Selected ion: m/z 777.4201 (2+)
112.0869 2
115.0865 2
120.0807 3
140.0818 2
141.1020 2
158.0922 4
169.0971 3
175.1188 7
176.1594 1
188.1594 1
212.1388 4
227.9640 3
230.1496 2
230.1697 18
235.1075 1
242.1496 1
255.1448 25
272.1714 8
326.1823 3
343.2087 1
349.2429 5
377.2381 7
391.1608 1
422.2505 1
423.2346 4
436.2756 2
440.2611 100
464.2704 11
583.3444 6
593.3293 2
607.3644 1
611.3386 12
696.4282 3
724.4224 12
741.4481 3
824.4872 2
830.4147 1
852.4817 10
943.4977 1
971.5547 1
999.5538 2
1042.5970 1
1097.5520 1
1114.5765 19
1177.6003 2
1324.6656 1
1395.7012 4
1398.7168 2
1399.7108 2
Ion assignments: 175.1188 = y(1) +R | 272.1714 = y(2) +P | 343.2087 = y(3) +A | 440.2611 = y(4) +P | 830.4147 = y(7) +QFD | 943.4977 = y(8) +L | 1177.6003 = y(10) +SF | 377.2381 = b(1) +[+229.1629]-F | 464.2704 = b(2) +S | 611.3386 = b(3) +F | 724.4224 = b(4) +L | 852.4817 = b(5) +Q | 999.5538 = b(6) +F | 1114.5765 = b(7) +D | 158.0922 = y(1)-NH3 | 255.1448 = y(2)-NH3 | 326.1823 = y(3)-NH3 | 422.2505 = y(4)-H2O | 423.2346 = y(4)-NH3 | 593.3293 = b(3)-H2O | 1097.5520 = b(7)-NH3 | 349.2429 = a(1) | 436.2756 = a(2) | 583.3444 = a(3) | 696.4282 = a(4) | 824.4872 = a(5) | 971.5547 = a(6) | 141.1020 = int. PA-CO | 169.0971 = int. PA | 235.1075 = int. SF | 242.1496 = int. LQ | 391.1608 = int. QFD | 112.0869 = Imm-R-NH3 | 120.0807 = Imm-F | 230.1697 = intact tag
Sequences that fit:
- [+229.1629]-FSFLQFDPAPR (confidence 99%)
Matched intensity: 91% | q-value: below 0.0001 | Protein: Serine/threonine-protein phosphatase PP2A (mts, P23696)

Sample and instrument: Species sampled: Drosophila melanogaster. Sample details: material: embryos; time: 18-24 h after egg laying; extract: anti-HA immunoprecipitation; mixed conditions: BRWD3-HA IP and Oregon-R control IP, 3 replicates each. Digested with trypsin. These are HCD spectra acquired on Orbitrap Fusion.